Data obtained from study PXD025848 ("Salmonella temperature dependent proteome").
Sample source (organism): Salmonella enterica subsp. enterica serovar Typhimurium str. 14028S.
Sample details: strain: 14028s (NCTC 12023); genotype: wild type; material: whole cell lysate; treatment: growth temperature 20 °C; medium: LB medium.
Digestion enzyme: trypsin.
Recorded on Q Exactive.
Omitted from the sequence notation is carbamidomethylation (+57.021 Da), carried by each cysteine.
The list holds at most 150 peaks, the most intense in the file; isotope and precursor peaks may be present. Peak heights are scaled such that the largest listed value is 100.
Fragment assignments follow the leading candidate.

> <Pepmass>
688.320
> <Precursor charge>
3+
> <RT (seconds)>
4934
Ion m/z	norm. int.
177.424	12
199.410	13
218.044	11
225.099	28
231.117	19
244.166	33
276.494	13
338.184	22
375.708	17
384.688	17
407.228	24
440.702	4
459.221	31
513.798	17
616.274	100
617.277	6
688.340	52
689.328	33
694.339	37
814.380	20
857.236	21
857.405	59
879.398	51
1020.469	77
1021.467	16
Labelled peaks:
* 244.166 = y2 +PK
* 407.228 = y3 +Y
* 694.339 = y6 +TGE
* 857.405 = y7 +Y
* 1020.469 = y8 +Y
* 225.099 = b2 +SH
* 338.184 = b3 +L
* 616.274 = b5 +YD
* 814.380 = b7 +PT
* 617.277 = b5 isotope
* 1021.467 = y8 isotope
Proposed peptide: SHLYDPTTQYYTGEYPK, probability 99%
PTMs: none; Molecular formula: C95H131N21O31; Intensity explained: 58%; Neutral mass: 2061.938 Da; Order not fixed by the main ion series: S1-H2, Y4-D5, P6-T7, T8-Q9, T12-E14, P16-K17